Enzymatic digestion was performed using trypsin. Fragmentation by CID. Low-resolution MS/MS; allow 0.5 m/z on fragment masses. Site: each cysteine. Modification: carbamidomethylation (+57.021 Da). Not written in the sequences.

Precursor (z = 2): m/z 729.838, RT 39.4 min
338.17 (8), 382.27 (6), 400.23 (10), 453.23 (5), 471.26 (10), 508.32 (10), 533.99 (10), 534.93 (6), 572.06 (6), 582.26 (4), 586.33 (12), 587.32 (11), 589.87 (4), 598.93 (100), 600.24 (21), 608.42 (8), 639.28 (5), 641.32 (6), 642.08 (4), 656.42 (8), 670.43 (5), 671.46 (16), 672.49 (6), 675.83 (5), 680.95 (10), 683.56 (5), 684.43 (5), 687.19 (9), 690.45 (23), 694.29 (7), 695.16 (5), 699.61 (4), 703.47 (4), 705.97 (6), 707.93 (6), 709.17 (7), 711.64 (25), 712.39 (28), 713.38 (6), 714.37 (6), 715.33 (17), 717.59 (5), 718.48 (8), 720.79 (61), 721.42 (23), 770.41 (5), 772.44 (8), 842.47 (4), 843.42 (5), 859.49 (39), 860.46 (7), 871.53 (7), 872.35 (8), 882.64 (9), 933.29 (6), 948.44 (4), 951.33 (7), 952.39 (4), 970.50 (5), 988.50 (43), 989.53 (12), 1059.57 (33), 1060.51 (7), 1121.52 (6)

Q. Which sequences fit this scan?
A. FDHAESTYGLYR
How sure: very strong, 99%

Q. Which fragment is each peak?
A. y10++ (598.93) | parent-H2O++ (720.79) | y8 (988.50) | y7 (859.49) | y9 (1059.57) | b5 (600.24) | y5 (671.46) | y8 isotope (989.53) | b3 (400.23) | b4 (471.26) | y4 (508.32) | b6 (687.19) | y11++ (656.42) | y6 (772.44) | y2 (338.17) | y9 isotope (1060.51) | b8 (951.33) | y7 isotope (860.46) | b3-H2O (382.27) | y5 isotope (672.49) | b10 (1121.52) | y8-H2O (970.50) | b7-H2O (770.41) | b4-H2O (453.23) | y7-NH3 (842.47) | b8 isotope (952.39) | b5-H2O (582.26)

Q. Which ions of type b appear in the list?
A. b3, b4, b5, b6, b8 and b10.

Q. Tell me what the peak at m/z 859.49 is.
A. The ion y7 gives the peak at m/z 859.49; it corresponds to the last 7 residues (STYGLYR), charge 1+.

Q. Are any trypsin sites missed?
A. No missed sites.

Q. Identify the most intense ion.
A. It is y10++ at m/z 598.93: the last 10 residues (HAESTYGLYR), charge 2+.